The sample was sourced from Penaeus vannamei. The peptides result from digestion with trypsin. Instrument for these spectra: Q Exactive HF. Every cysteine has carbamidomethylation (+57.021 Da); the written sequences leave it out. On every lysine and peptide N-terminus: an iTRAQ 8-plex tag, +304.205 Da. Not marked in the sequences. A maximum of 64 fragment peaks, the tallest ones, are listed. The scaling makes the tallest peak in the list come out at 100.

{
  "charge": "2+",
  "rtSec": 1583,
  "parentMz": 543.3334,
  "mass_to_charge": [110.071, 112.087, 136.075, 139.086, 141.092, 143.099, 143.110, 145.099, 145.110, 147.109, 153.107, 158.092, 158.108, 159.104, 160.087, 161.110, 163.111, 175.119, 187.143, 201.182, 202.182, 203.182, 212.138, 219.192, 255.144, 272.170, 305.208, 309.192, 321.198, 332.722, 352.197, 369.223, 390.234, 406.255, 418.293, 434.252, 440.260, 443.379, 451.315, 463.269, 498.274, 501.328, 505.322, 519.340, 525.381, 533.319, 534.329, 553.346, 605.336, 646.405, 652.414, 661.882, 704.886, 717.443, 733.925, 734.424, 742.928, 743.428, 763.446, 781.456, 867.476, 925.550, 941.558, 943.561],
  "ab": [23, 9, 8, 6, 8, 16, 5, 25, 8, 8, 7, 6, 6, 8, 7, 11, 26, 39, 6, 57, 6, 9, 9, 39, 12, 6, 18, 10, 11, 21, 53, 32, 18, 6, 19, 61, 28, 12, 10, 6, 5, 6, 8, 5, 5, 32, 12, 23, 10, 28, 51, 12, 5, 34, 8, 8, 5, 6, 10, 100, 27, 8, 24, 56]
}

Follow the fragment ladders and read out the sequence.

In neutral form, the 2+ precursor at m/z 543.3334 has a mass of 1084.652 Da.

Reading the y ions from the C-terminus, with water plus a proton (19.018) as the start:
y1 175.119: +156.101 = R
y2 272.170: +97.051 = P
y3 369.223: +97.053 = P
y4 440.260: +71.037 = A
y5 553.346: +113.086 = L/I
y6 652.414: +99.068 = V
Last y -> MH+ (whole peptide): 433.25 = E with the terminal +304.21

b series, N-terminal end first, starting from the mass of a proton (1.007):
b1 434.252: +433.245 = E with the terminal +304.21
b2 533.319: +99.067 = V
b3 646.405: +113.086 = L/I
b4 717.443: +71.038 = A
Last b -> MH+ - H2O (whole peptide): 350.21 = a gap, not read here

Match = EVIAPPR, mass (calc.) = 1084.655 Da. Note that the steps do not separate L from I.

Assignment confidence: 0.99
Fragment annotation: 175.119 y1; 272.170 y2; 369.223 y3; 440.260 y4; 553.346 y5; 652.414 y6; 434.252 b1; 533.319 b2; 646.405 b3; 717.443 b4; 158.092 y1-NH3; 255.144 y2-NH3; 352.197 y3-NH3; 406.255 a1; 505.322 a2; 534.329 p-H2O++; 112.087 imm(R-NH3)